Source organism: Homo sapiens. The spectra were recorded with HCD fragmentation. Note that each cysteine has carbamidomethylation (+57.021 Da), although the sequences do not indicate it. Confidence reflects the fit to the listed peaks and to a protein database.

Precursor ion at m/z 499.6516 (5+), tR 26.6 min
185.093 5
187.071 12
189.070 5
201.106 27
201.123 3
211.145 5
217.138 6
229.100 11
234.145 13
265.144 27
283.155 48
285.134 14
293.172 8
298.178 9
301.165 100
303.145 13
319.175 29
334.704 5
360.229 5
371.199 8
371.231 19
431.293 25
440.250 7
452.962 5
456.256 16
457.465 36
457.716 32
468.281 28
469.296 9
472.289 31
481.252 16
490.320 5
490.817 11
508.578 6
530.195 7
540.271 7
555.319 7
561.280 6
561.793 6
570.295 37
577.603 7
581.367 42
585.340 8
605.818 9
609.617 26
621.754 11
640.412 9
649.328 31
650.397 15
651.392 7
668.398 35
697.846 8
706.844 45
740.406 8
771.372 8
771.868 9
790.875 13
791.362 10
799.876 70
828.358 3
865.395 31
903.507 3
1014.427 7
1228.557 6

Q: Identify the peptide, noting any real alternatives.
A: KEIPLSPMGEDSAPRDADTLHSK, confident

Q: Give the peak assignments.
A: {"799.876": "y(15)²⁺", "706.844": "y(13)²⁺", "581.367": "b(5)", "570.295": "y(10)²⁺", "668.398": "b(6)", "865.395": "y(16)²⁺", "649.328": "y(12)²⁺", "468.281": "b(4)", "201.106": "internal PM-CO", "609.617": "y(17)³⁺", "371.231": "b(3)", "650.397": "b(6)-H2O", "790.875": "y(15)-H2O²⁺", "234.145": "y(2)", "187.071": "internal GE", "229.100": "internal PM", "791.362": "y(15)-NH3²⁺", "298.178": "internal PLS", "605.818": "y(11)²⁺", "771.868": "y(14)²⁺ M+1", "771.372": "y(14)²⁺", "697.846": "y(13)-H2O²⁺", "585.340": "y(5)", "293.172": "y(5)²⁺", "530.195": "internal PMGED", "189.070": "internal MG", "185.093": "internal SP", "211.145": "internal IP", "334.704": "b(6)²⁺", "201.123": "internal LS"}